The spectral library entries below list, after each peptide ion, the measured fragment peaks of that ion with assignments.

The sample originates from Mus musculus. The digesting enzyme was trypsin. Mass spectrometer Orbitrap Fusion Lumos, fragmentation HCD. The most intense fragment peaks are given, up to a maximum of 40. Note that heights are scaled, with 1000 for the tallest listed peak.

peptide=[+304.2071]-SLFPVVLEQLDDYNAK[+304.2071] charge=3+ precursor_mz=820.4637
110.217 42
120.081 136 "immonium F"
158.964 67
158.984 43
160.467 51
163.621 40
178.260 1000
185.590 49
193.570 48
240.098 63
243.134 97 "internal LE"
246.149 42
259.812 46
263.103 112
305.214 90 "cleaved tag"
328.947 58
338.397 52
371.191 54 "internal LEQ"
375.229 254
376.187 50
388.287 56
423.203 53
424.763 89
451.320 329 "y1"
474.299 261
505.331 105 "b2"
522.358 179 "y2"
636.399 194 "y3"
652.399 653 "b3"
686.723 52
799.466 140 "y4"
848.522 490 "b5"
884.603 59
914.486 77 "y5"
947.590 334 "b6"
1029.515 217 "y6"
1160.870 63
1189.708 79 "b8"
1193.584 64
1912.267 60
Match confidence: high

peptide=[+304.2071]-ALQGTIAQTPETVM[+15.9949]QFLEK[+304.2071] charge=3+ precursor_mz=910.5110
136.075 164
144.292 96
158.964 169
159.092 241
178.255 751
178.265 1000
230.171 230
235.073 105
240.774 97
276.102 144 "internal M[+15.9949]Q"
305.215 216 "cleaved tag"
310.140 126 "internal TPE-H2O"
328.150 132 "internal TPE"
348.257 133 "a1"
379.232 117
388.289 161
436.591 131
451.320 826 "y1"
489.334 165 "b2"
507.882 121
551.357 169
580.363 284 "y2"
594.846 171
674.418 159 "b4"
693.447 398 "y3"
757.452 211 "b5-H2O"
775.462 424 "b5"
840.515 190 "y4"
873.951 107
888.550 265 "b6"
945.254 151
959.579 446 "b7"
1051.604 179 "y6-CH4SO"
1087.640 148 "b8"
1100.696 170
1143.007 113
1165.831 120
1188.690 305 "b9"
1205.573 141
1477.820 125 "y10-CH4SO"
Match confidence: high